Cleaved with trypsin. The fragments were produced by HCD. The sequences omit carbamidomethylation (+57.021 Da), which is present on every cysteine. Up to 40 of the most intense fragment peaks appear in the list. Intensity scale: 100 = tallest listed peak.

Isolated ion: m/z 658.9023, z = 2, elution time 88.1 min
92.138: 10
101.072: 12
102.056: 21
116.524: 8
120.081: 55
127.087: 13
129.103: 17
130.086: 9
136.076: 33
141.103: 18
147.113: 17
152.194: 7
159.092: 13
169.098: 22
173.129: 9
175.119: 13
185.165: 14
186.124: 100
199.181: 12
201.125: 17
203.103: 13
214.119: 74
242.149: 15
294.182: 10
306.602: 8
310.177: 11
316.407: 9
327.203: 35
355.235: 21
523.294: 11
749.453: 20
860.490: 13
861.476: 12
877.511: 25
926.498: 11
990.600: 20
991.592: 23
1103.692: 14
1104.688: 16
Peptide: NVLLQLLQTFK [confident]
PTMs: none; Error: +2.8 ppm; Share of listed intensity explained: 63%; Bond coverage: 7 of 10; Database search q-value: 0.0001
Matched peaks:
92.138: 10 <?>
101.072: 12 <imm Q>
102.056: 21 <?>
116.524: 8 <?>
120.081: 55 <imm F>
127.087: 13 <?>
129.103: 17 <y1-H2O>
130.086: 9 <y1-NH3>
136.076: 33 <?>
141.103: 18 <?>
147.113: 17 <y1>
152.194: 7 <?>
159.092: 13 <?>
169.098: 22 <?>
173.129: 9 <?>
175.119: 13 <?>
185.165: 14 <?>
186.124: 100 <a2>
199.181: 12 <?>
201.125: 17 <?>
203.103: 13 <?>
214.119: 74 <b2>
242.149: 15 <int LQ>
294.182: 10 <y2>
306.602: 8 <?>
310.177: 11 <b3-NH3>
316.407: 9 <?>
327.203: 35 <b3>
355.235: 21 <int LLQ>
523.294: 11 <y4>
749.453: 20 <y6>
860.490: 13 <y7-NH3>
861.476: 12 <?>
877.511: 25 <y7>
926.498: 11 <?>
990.600: 20 <y8>
991.592: 23 <?>
1103.692: 14 <y9>
1104.688: 16 <y9 iso1>